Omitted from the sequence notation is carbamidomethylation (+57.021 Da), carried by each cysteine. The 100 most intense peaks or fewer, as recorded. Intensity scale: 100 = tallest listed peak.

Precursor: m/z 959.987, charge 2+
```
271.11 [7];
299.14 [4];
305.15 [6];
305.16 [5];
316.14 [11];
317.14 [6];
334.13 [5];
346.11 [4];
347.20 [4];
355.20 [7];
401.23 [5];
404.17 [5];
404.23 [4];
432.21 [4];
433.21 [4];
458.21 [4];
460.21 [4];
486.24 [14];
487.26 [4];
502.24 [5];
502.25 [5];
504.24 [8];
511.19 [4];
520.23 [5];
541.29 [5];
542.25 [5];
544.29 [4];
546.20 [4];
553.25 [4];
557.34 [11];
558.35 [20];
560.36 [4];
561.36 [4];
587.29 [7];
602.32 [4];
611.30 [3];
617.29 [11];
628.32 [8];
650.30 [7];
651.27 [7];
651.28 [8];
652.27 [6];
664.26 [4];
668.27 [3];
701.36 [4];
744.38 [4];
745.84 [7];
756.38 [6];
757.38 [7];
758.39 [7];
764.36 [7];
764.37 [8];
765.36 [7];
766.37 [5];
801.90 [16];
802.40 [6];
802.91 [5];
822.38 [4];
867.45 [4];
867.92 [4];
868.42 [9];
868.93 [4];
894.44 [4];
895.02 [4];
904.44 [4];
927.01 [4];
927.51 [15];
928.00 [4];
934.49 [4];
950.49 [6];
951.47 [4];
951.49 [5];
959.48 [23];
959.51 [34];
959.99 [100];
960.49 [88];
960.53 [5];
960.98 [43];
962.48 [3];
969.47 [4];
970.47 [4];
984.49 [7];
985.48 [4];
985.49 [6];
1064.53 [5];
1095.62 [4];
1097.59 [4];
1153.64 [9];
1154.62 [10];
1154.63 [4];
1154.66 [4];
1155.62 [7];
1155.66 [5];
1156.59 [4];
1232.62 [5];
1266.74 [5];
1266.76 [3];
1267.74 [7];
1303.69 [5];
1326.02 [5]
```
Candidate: LAMNGMFGLEVQSHVTGK (almost certain, 99%)
Modifications: none
Calculated mass: 1917.9441 Da
Share of listed intensity explained: 12%
Bond coverage: 12 of 17
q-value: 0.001
From protein: Light-harvesting complex I LH38 proteins (P08976)
Measured neutral mass: 1917.959 Da
Identified fragments:
* 305.15 = y3+
* 404.17 = y4+
* 541.29 = y5+
* 628.32 = y6+
* 756.38 = y7+
* 984.49 = y9+
* 1097.59 = y10+
* 1154.62 = y11+
* 651.28 = y12++
* 802.40 = y15++
* 867.92 = y16++
* 316.14 = b3+
* 822.38 = b8+
* 1064.53 = b10+
* 611.30 = y6-NH3+
* 985.48 = y9+ isotope

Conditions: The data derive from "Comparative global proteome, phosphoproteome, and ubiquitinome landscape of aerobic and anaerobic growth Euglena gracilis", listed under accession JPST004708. The sample originates from Euglena gracilis. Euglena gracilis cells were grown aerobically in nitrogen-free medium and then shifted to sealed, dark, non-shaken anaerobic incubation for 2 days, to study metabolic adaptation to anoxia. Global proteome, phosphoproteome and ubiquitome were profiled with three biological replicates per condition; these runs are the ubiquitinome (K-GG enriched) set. Recorded for this sample: strain: NIES-48; material: cells; treatment: aerobic; medium: nitrogen-free modified Cramer-Myers medium pH 3.5; extract: K-epsilon-GG ubiquitin remnant peptide enrichment; method: timsTOF HT, 60 min gradient, DDA. Cleaved with trypsin. The fragment scans are low resolution (about ±0.5 m/z).